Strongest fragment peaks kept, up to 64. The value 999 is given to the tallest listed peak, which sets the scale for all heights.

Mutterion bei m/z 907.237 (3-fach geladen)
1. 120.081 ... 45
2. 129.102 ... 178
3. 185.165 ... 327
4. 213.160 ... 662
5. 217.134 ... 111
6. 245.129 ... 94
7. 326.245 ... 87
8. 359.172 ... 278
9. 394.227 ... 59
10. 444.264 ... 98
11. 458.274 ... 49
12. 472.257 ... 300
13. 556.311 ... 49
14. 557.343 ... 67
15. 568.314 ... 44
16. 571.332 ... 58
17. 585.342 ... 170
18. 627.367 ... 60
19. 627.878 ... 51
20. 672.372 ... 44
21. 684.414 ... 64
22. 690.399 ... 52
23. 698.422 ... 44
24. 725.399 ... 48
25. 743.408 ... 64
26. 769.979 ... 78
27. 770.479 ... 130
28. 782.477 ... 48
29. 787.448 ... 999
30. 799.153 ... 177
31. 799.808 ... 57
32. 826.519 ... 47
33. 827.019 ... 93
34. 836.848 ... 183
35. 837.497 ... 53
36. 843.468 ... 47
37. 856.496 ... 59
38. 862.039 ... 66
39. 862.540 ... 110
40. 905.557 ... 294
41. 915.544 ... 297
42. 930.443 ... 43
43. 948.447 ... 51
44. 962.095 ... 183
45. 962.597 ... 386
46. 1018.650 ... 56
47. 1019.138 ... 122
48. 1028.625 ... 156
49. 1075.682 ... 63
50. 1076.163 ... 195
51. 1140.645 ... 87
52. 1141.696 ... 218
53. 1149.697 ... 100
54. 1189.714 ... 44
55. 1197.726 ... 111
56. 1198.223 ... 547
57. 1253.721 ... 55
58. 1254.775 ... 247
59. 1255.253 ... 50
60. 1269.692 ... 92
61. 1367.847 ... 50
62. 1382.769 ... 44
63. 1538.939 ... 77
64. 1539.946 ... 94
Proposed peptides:
1. IVLPFNLISAIGNIILIKPPITGRF: high, 90%
Mods: none | Chemical formula: C132H219N31O30 | Calculated mass: 2718.6564 Da | Share of listed intensity explained: 64% | Backbone bonds with an ion: 13 of 24 | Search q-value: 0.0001 | From protein: Conserved hypothetical archaeal protein (MMP0736, Q6LZ93) | Location: 60-84 | Organism: Methanococcus maripaludis | Precursor neutral mass: 2718.689 Da | Order taken from the database: I1-V2, P4-N6, G12-I15, P20-F25
Fragment matches:
120.08	F immonium
185.17	a2
213.16	b2
217.13	PF-CO internal
245.13	PF internal
326.25	b3
359.17	PFN internal
394.23	y7 2+
458.27	y8 2+
472.26	LPFN internal
585.34	PFNLI internal
672.37	y6-H2O
684.41	b6
690.40	y6
769.98	y14 2+
770.48	y14 2+ isotope
787.45	y7
826.52	y15 2+
827.02	y15 2+ isotope
862.04	y16 2+
862.54	y16 2+ isotope
905.56	y17 2+
915.54	y8
962.10	y18 2+
962.60	y18 2+ isotope
1018.65	y19 2+
1028.63	y9
1141.70	y10
1197.73	y22 2+
1538.94	y14
1539.95	y14 isotope

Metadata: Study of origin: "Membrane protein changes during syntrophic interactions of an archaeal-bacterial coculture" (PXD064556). Species listed for the study: Nitratidesulfovibrio vulgaris str. Hildenborough and Methanococcus maripaludis S2. The sample: treatment: monoculture; material: whole cells; medium: CCMA medium, anaerobic, 37 °C; time: stationary phase. Protein cleavage by trypsin. Instrument: Orbitrap Exploris 480, HCD.